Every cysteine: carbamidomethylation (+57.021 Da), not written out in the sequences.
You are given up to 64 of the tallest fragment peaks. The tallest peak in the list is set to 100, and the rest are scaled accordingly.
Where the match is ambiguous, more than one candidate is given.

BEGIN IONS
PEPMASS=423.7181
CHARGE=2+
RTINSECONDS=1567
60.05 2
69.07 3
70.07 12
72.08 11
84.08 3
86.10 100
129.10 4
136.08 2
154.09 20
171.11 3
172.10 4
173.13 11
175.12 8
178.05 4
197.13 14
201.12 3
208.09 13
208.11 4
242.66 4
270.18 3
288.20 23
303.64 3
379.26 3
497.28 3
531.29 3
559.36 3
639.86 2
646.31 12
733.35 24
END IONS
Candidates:
- ISDQDLR: 0.98
Mods: none | Formula: C34H59N11O14 | Precursor mass error: -3.1 ppm | Source protein: Glutamine--fructose-6-phosphate aminotransferase [isomerizing] (glmS, A0A9R0NRC8) | Protein's organism: Amycolatopsis mediterranei | Order not shown by the fragments: Q4-D5
Peak assignments: imm. L/I 86.10, y6 733.35, y2 288.20, y5 646.31, a2 173.13, y1 175.12, b2 201.12, y4 531.29, imm. S 60.05

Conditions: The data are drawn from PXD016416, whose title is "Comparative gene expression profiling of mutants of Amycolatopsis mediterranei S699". The material is from Amycolatopsis mediterranei S699. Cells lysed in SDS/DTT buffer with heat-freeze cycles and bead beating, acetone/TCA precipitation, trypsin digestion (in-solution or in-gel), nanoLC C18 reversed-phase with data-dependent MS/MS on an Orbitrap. Recorded for this sample: material: cells. The digesting enzyme was trypsin. The spectra were recorded on Q Exactive.